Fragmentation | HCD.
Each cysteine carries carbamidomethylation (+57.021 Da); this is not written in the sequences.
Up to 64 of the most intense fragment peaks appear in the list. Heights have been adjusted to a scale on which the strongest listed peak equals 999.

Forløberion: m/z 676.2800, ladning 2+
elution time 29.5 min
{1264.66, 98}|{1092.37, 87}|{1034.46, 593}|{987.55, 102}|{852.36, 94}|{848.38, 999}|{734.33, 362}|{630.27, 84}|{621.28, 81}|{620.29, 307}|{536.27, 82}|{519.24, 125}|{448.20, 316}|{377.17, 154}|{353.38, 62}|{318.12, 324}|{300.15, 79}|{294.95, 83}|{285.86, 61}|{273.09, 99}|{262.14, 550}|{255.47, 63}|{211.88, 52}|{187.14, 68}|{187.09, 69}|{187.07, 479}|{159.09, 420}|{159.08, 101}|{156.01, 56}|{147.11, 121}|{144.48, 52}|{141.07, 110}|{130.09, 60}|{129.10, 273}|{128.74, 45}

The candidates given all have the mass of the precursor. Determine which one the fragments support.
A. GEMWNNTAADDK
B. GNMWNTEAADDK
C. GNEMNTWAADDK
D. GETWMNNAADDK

Answer: A, GEMWNNTAADDK.

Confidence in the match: firm, 99%
Assignments: {"147.11": "y1 +K", "262.14": "y2 +D", "377.17": "y3 +D", "448.20": "y4 +A", "519.24": "y5 +A", "620.29": "y6 +T", "734.33": "y7 +N", "848.38": "y8 +N", "1034.46": "y9 +W", "187.07": "b2 +GE", "129.10": "y1-18", "130.09": "y1-17", "159.08": "a2", "159.09": "imm W"}